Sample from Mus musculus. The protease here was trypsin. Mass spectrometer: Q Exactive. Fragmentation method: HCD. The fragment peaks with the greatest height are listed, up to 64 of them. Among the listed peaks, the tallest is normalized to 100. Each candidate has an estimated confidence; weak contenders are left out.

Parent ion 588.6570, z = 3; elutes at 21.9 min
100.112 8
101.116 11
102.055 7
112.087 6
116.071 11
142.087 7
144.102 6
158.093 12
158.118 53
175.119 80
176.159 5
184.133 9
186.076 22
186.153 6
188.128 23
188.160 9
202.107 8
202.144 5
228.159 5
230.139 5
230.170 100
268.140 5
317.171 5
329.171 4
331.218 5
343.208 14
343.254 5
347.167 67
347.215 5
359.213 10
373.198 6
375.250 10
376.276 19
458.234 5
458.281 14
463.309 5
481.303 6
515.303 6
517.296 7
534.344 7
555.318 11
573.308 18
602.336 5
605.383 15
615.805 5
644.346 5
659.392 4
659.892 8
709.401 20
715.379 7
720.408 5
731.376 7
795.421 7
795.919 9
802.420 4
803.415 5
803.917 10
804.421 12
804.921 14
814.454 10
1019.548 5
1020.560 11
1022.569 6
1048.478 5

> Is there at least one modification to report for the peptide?
Yes. Modification(s): a TMT 6/10/11-plex tag on the N-terminus, succinylation on K1 and a TMT 6/10/11-plex tag on K7.

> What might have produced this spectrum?
* [+229.1629]-K[+100.0160]GSETLK[+229.1629]DGDR: probable

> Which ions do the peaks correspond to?
102.055	immonium E
112.087	immonium R-17
158.093	y1-17
175.119	y1
230.170	whole tag
347.167	y3
458.281	b1
515.303	b2
517.296	y7(2+)
573.308	y8-17(2+)
602.336	b3
709.401	b8(2+)
731.376	b4
795.421	b10(2+)
795.919	b10(2+) iso1
802.420	y5-17

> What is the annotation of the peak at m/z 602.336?
The ion b3 accounts for m/z 602.336: the first 3 residues (KGS), charge 1+.

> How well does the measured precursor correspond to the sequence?
Calc. m/z 588.6562, error +1.4 ppm.